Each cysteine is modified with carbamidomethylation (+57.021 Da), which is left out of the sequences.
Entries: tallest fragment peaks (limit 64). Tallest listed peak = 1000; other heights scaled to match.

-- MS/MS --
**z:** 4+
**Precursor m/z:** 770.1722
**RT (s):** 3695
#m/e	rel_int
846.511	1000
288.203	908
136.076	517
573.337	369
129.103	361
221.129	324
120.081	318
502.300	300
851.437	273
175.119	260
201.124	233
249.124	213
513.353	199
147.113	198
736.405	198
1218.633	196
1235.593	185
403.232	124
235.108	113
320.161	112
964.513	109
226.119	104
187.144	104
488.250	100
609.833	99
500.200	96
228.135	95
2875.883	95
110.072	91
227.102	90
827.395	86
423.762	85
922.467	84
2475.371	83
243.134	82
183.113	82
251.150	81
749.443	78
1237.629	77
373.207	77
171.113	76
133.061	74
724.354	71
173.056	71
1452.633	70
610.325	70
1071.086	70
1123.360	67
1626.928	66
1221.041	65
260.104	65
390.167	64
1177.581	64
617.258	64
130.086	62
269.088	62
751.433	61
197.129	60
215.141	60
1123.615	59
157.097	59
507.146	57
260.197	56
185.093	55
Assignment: LGIEGLSLHNVLKLNIQPSEADYAVDIR
Estimated confidence: 0.90
Modifications: none
Precursor mass error: +1.3 ppm
Matched intensity: 37%
Protein's organism: Homo sapiens
Observed mass: 3076.660 Da
Residues whose order the peaks leave open: L1-G2, I3-Q17, P18-E20
Fragment matches:
| m/z | ion |
|---|---|
| 110.072 | imm(H) |
| 136.076 | imm(Y) |
| 171.113 | b2 |
| 175.119 | y1 |
| 288.203 | y2 |
| 403.232 | y3 |
| 500.200 | int. PSEAD |
| 502.300 | y4 |
| 573.337 | y5 |
| 736.405 | y6 |
| 851.437 | y7 |
| 922.467 | y8 |
| 964.513 | y17-NH3^2+ |
| 1235.593 | y11 |

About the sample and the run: The sample was prepared from Homo sapiens. Proteolytic enzyme: trypsin. Note that fragmentation was by HCD.